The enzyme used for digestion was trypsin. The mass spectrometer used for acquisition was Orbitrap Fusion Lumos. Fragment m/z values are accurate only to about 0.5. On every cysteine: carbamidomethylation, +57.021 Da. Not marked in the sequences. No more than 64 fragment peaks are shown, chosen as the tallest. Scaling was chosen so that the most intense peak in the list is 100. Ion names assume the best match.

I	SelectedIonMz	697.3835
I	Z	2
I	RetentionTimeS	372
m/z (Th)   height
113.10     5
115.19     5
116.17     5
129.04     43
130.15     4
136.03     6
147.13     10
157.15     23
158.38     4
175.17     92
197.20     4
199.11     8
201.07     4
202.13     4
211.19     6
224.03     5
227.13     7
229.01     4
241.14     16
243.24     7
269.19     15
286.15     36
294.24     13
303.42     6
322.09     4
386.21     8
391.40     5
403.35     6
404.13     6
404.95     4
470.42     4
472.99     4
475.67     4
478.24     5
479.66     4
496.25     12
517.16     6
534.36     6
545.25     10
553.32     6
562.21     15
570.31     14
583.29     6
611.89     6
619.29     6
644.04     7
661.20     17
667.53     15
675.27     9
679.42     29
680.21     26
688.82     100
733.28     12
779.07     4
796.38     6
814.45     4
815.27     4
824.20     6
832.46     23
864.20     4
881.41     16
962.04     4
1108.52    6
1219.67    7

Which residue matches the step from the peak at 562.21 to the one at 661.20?
The step is 98.99; valine (V) has residue mass 99.07 and matches it.

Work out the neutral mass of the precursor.
Applying (m/z − 1.00728) × 2 yields 1392.752 Da.

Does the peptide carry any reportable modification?
No, nothing to report.

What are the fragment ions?
* 175.17 = y1
* 570.31 = y5
* 733.28 = y6
* 832.46 = y7
* 1108.52 = y9
* 619.29 = y10++
* 286.15 = b2
* 562.21 = b4
* 661.20 = b5
* 881.41 = b7
* 157.15 = y1-H2O
* 496.25 = y4-NH3
* 553.32 = y5-NH3
* 814.45 = y7-H2O
* 269.19 = b2-NH3
* 545.25 = b4-NH3
* 129.04 = a1
* 534.36 = a4
* 796.38 = a6
* 688.82 = parent-H2O++
* 136.03 = Imm-Y

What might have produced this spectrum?
REFEVYGPIKR (confidence 0.99)

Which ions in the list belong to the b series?
b2, b4, b5 and b7.

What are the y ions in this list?
y1, y5, y6, y7, y9 and y10.

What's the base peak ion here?
Peak at m/z 688.82, assigned parent-H2O++: the whole peptide after loss of water.

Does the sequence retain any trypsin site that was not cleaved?
Missed cleavages: 2; C-terminal to R1 and K10.